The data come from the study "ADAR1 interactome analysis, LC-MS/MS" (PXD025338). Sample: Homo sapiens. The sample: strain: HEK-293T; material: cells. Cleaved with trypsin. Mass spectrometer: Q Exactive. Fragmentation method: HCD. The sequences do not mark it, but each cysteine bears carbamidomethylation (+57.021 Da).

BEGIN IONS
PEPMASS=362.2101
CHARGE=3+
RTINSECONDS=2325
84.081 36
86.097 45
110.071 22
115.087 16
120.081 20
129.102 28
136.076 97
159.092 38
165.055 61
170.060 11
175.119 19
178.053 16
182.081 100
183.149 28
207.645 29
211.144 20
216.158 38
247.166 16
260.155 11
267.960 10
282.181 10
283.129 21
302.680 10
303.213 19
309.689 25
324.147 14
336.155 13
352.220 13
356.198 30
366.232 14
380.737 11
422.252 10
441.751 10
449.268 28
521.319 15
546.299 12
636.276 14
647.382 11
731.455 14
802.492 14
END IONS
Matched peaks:
m/z 182.081: y1+
m/z 283.129: y2+
m/z 422.252: b4+
m/z 521.319: b5+
m/z 309.689: b6++
m/z 731.455: b7+
m/z 366.232: b7++
m/z 802.492: b8+
m/z 336.155: y3-H2O+
m/z 183.149: int. PL-CO
m/z 211.144: int. PL
m/z 282.181: int. PLA
m/z 84.081: Imm-K-NH3
m/z 86.097: Imm-L/I
m/z 110.071: Imm-H
m/z 136.076: Imm-Y
What it could be:
1) KHGVVPLATY - 99%
Molecular formula: C51H81N13O13
Mass error: +0.7 ppm
Share of listed intensity explained: 50%
Bonds covered: 6 of 9
From protein: Large ribosomal subunit protein eL21 (RPL21, P46778)
Location: 21-30
Taxon: Homo sapiens
Measured neutral mass: 1083.608 Da
Residues whose order the peaks leave open: K1-V4